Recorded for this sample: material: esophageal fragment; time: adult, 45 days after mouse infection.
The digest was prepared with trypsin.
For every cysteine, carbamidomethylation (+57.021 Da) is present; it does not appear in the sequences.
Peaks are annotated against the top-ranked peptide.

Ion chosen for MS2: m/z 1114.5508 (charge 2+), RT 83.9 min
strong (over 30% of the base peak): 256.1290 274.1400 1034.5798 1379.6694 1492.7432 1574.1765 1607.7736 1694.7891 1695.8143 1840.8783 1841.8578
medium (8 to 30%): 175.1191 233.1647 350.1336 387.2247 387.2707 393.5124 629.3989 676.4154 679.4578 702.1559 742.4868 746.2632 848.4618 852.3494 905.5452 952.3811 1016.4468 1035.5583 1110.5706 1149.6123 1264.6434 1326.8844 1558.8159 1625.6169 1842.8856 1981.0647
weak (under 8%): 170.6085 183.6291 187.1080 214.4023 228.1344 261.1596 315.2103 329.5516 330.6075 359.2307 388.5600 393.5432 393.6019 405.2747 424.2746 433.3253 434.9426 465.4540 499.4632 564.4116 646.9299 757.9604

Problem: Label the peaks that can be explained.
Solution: y1 at 175.1191, y3 at 387.2707, y5 at 629.3989, y6 at 742.4868, y7 at 905.5452, y8 at 1034.5798, y9 at 1149.6123, y10 at 1264.6434, y11 at 1379.6694, y12 at 1492.7432, y13 at 1607.7736, y14 at 1694.7891, b3 at 274.1400, b4 at 387.2247, b16 at 1841.8578, b3-H2O at 256.1290, a4 at 359.2307, internal SV at 187.1080, internal IF-CO at 233.1647, internal IF at 261.1596, internal FSD at 350.1336

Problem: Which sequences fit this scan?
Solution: {"SSVIFSDIDDDEYLLELVR": "99%"}

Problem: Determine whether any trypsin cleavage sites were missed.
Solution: No missed sites.